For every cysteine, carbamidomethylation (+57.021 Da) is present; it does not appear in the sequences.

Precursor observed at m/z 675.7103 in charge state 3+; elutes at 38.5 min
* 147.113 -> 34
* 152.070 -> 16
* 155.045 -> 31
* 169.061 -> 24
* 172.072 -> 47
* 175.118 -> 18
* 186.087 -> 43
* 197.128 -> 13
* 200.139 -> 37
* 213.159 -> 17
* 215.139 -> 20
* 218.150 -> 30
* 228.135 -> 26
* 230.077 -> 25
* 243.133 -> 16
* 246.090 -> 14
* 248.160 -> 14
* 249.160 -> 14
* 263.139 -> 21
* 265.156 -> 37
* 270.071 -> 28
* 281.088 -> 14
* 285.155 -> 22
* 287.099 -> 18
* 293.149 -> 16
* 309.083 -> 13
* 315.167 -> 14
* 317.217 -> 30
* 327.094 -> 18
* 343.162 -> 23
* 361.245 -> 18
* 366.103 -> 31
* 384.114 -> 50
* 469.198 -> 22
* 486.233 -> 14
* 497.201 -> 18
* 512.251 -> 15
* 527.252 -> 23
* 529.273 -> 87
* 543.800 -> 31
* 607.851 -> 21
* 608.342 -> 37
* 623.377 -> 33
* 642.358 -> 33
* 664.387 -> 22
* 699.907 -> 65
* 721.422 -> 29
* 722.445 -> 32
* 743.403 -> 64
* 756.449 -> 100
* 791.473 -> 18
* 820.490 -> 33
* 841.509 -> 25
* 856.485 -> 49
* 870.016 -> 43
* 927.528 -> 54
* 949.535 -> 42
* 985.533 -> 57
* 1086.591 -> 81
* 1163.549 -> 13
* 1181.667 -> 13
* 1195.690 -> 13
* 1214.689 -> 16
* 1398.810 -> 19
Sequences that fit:
#1 GNDGGIIALKHEVLYQVAK	0.99
Modifications: none; Error: +1.8 ppm; Intensity explained: 55%; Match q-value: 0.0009; Protein match: 4Fe-4S binding domain protein (HMP0721_1831, E6MIJ6); Protein's organism: Pseudoramibacter alactolyticus; Observed mass: 2024.109 Da; Stretches of unproven order: G1-N2, G5-I6, Y15-Q16
Assignments: [(756.449, "y13^2+"), (1086.591, "y9"), (699.907, "y12^2+"), (927.528, "y17^2+"), (384.114, "b5-NH3"), (172.072, "b2"), (870.016, "y16^2+"), (949.535, "y8"), (200.139, "y2-H2O"), (608.342, "y5"), (147.113, "y1"), (820.490, "y7"), (155.045, "b2-NH3"), (543.800, "y9^2+"), (317.217, "y3"), (218.150, "y2"), (721.422, "y6"), (270.071, "b3-NH3"), (228.135, "int. QV"), (841.509, "y15^2+"), (230.077, "int. ND"), (343.162, "int. DGGI"), (664.387, "y11^2+"), (607.851, "y10^2+"), (1398.810, "y12"), (287.099, "b3"), (497.201, "b6-NH3"), (327.094, "b4-NH3"), (213.159, "int. VL"), (1214.689, "y10")]

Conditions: The study covers Anaerostipes caccae and Pseudoramibacter alactolyticus. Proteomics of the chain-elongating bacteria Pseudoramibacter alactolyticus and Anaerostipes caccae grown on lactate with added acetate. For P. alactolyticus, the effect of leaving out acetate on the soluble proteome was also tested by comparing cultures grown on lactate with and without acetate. Sample details: material: cells; time: mid-exponential phase. Digestion was done with trypsin. MS/MS on Q Exactive, fragmentation by HCD.